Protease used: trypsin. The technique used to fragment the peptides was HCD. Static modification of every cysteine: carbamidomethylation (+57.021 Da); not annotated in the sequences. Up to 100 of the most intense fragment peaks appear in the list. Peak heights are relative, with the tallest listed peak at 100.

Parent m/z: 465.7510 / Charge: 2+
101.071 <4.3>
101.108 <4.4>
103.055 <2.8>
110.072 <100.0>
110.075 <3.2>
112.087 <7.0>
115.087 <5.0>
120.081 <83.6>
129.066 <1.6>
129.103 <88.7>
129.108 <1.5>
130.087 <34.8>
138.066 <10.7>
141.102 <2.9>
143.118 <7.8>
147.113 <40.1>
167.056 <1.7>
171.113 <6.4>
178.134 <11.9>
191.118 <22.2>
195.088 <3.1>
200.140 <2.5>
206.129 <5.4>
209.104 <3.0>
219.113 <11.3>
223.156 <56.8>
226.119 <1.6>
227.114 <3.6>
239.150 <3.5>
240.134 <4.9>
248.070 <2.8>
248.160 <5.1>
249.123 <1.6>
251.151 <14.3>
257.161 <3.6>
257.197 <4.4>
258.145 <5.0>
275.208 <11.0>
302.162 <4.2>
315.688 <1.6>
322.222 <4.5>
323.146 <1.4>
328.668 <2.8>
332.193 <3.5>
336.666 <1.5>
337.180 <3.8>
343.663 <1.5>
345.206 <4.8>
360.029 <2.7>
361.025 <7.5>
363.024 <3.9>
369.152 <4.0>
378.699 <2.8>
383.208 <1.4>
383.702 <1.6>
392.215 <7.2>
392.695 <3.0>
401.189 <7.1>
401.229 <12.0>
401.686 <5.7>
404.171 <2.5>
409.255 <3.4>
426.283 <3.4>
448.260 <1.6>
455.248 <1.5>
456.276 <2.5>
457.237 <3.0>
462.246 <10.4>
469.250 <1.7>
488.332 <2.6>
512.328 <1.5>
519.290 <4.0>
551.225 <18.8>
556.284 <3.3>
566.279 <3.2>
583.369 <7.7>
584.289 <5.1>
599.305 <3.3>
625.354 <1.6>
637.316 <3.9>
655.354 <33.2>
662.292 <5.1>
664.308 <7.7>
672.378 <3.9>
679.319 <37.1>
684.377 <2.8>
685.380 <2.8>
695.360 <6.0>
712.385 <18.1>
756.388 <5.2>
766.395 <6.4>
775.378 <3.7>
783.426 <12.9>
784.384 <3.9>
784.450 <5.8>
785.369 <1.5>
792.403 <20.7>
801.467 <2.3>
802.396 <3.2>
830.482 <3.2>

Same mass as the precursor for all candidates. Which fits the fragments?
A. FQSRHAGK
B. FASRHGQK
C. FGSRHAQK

Answer: B, FASRHGQK.

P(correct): 99%
Peak labels: y(1) = 147.11, y(3) = 332.19, y(4) = 469.25, y(5) = 625.35, y(6) = 712.39, y(7) = 783.43, y(7) 2+ = 392.22, b(2) = 219.11, b(4) = 462.25, b(5) = 599.31, b(6) 2+ = 328.67, b(7) = 784.38, b(7) 2+ = 392.70, y(1)-H2O = 129.10, y(1)-NH3 = 130.09, y(2)-H2O = 257.16, y(2)-NH3 = 258.15, y(6)-NH3 = 695.36, y(7)-NH3 = 766.40, y(7)-H2O 2+ = 383.21, y(7)-NH3 2+ = 383.70, a(2) = 191.12, a(7) = 756.39, precursor-NH3 2+ = 457.24, internal-HG = 195.09, internal-HGQ = 323.15, immonium Q = 101.07, immonium K = 101.11, immonium H = 110.07, immonium R-NH3 = 112.09, immonium F = 120.08